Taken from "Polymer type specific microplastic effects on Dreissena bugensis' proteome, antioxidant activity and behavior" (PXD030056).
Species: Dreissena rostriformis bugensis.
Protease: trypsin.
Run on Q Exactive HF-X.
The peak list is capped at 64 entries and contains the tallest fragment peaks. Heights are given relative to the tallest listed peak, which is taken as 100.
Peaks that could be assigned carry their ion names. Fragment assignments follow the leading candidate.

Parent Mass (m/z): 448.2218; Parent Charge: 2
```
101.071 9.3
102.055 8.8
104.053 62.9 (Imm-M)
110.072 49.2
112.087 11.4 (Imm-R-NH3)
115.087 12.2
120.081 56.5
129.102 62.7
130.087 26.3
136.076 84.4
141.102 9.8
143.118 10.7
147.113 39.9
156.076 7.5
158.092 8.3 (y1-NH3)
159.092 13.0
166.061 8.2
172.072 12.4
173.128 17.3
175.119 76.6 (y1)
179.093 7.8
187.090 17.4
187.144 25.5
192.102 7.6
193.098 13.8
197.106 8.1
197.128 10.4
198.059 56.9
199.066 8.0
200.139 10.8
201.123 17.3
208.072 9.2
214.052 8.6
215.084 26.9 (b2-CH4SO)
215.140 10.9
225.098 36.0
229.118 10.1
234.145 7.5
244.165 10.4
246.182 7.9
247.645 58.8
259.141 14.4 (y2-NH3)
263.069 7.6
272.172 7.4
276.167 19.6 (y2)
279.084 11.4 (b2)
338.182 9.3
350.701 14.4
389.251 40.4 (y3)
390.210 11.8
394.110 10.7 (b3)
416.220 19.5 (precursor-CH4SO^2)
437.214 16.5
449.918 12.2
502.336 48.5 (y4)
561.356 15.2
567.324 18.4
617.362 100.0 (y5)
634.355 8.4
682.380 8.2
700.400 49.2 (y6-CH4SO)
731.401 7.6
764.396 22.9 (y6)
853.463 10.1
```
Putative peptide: MM[Oxidation]DIITR
ID confidence: 0.95
Competing matches: M[Oxidation]MDIITR (prob. 0.05)
PTMs: oxidation on M2; Mass error: -1.4 ppm; Matched intensity: 36%; Precursor neutral mass: 894.429 Da; Order taken from the database: none